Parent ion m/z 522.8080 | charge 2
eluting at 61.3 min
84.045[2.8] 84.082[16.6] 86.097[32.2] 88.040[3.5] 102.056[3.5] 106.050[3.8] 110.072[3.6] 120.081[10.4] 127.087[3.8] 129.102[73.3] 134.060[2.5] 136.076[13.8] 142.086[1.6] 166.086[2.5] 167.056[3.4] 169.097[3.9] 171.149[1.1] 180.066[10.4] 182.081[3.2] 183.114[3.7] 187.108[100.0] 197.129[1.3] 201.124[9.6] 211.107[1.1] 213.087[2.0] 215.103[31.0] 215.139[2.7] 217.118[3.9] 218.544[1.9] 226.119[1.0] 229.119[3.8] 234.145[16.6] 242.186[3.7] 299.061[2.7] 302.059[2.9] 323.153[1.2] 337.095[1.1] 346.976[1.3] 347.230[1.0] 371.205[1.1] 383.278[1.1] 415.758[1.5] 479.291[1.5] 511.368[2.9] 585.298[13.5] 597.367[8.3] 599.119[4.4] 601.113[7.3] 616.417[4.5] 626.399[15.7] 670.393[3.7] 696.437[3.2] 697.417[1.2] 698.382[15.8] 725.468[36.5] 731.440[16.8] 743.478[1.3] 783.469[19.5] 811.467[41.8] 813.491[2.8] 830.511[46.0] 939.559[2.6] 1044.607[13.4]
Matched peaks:
imm K-NH3: 84.08
imm L/I: 86.10
a1: 88.04
y1: 106.05
a2: 187.11
b2: 215.10
y2-NH3: 217.12
y2: 234.15
int LK: 242.19
y3: 347.23
int VDR: 371.21
int RIL: 383.28
y7(2+): 415.76
int RILK: 511.37
b5: 585.30
y5: 616.42
a6: 670.39
b6: 698.38
y6: 731.44
a7: 783.47
b7: 811.47
y7-NH3: 813.49
y7: 830.51
b8: 939.56
precursor: 1044.61
Interpretation: DVVDRILKS 99%
PTMs: none; Elemental formula: C45H81N13O15; Calculated mass: 1043.5975 Da; Precursor error: +3.8 ppm; From protein: Asparagine--tRNA ligase, cytoplasmic (NARS1, O43776); Order not fixed by the main ion series: D1-V2

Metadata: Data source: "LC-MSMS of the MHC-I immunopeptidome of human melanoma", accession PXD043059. Sample: Homo sapiens. Sample details: extract: MHC class I immunoprecipitated peptides. Proteolytic digestion was not part of the sample preparation. The instrument in this experiment was orbitrap.